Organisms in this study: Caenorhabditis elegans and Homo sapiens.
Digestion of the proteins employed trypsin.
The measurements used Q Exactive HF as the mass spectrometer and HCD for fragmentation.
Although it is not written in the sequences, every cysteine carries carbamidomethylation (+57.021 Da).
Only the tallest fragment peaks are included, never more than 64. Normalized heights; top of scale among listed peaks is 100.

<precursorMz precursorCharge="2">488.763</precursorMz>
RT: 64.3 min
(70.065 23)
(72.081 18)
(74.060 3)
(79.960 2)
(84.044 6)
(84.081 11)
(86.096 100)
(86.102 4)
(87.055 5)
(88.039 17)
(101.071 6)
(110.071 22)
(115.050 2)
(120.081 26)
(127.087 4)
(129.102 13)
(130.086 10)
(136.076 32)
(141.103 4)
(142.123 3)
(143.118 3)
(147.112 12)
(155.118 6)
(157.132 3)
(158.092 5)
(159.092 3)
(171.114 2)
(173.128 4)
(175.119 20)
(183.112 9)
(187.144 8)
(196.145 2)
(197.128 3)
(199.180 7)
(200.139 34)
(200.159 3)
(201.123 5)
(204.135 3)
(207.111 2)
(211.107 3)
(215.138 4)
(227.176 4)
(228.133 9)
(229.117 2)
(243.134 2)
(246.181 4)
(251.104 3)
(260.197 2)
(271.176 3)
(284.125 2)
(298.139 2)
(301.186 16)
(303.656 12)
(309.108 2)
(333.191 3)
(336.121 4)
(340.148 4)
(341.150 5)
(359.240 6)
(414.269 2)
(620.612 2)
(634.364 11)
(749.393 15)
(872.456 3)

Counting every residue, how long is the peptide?
8 amino acid residues.

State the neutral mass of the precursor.
The value is 975.511 Da, the product of (m/z − 1.00728) and 2.

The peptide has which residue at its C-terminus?
It is arginine (R).

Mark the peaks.
mz,ion
175.119,y1
359.240,y3
634.364,y5
749.393,y6
228.133,b2
158.092,y1-NH3
271.176,y2-NH3
211.107,b2-NH3
87.055,a1
200.139,a2
201.123,internal LD-CO
229.117,internal LD
84.044,immonium Q-NH3
86.096,immonium L/I
88.039,immonium D
101.071,immonium Q
120.081,immonium F

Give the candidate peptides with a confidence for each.
NLDFQALR
How sure: 95%

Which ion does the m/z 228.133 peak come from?
m/z 228.133 = b2; the first 2 residues (NL), charge 1+.

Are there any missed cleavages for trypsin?
Missed cleavages: none.

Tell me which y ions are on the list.
y1, y3, y5 and y6.

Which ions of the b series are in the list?
b2.